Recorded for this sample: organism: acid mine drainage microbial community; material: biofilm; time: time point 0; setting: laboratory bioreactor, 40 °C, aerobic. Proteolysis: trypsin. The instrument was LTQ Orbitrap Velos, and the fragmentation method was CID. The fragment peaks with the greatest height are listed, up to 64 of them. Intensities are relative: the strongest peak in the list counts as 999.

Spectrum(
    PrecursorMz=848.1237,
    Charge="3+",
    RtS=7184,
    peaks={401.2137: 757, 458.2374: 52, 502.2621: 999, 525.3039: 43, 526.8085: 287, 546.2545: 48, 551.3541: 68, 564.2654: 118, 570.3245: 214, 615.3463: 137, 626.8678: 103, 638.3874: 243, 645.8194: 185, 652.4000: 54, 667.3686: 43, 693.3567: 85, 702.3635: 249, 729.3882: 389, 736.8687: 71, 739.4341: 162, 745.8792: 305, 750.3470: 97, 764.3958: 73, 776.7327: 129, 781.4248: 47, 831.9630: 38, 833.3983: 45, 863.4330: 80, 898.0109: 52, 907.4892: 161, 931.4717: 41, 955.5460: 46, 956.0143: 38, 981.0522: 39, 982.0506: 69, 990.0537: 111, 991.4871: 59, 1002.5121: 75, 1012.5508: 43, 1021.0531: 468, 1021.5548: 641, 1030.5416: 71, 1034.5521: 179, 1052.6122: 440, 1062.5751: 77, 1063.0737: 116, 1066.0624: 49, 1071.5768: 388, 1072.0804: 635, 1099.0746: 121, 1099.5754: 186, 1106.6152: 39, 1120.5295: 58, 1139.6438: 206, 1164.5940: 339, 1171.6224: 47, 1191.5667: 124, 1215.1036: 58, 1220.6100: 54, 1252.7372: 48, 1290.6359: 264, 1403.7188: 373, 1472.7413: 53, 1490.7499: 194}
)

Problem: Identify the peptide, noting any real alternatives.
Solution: ALDTYWLQEAVLSPLLNITPER, probability 99%

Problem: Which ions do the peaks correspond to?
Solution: 401.2137 y3; 502.2621 y4; 615.3463 y5; 729.3882 y6; 1052.6122 y9; 526.8085 y9^2; 1139.6438 y10; 570.3245 y10^2; 626.8678 y11^2; 990.0537 y17^2; 1071.5768 y18^2; 564.2654 b5; 750.3470 b6; 863.4330 b7; 991.4871 b8; 1120.5295 b9; 1191.5667 b10; 1290.6359 b11; 1403.7188 b12; 1490.7499 b13; 831.9630 y15-17^2; 981.0522 y17-18^2; 1062.5751 y18-18^2; 1063.0737 y18-17^2; 546.2545 b5-18; 1472.7413 b13-18; 551.3541 int(PLLNI); 652.4000 int(PLLNIT); 1072.0804 y18^2 isotope

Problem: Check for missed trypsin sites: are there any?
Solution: Missed sites: 0.

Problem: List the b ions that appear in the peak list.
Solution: b5, b6, b7, b8, b9, b10, b11, b12 and b13.

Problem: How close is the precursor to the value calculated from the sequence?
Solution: By calculation the m/z is 848.1232, which means an error of +0.5 ppm.

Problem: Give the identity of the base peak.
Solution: m/z 502.2621: y4, the last 4 residues (TPER), charge 1+.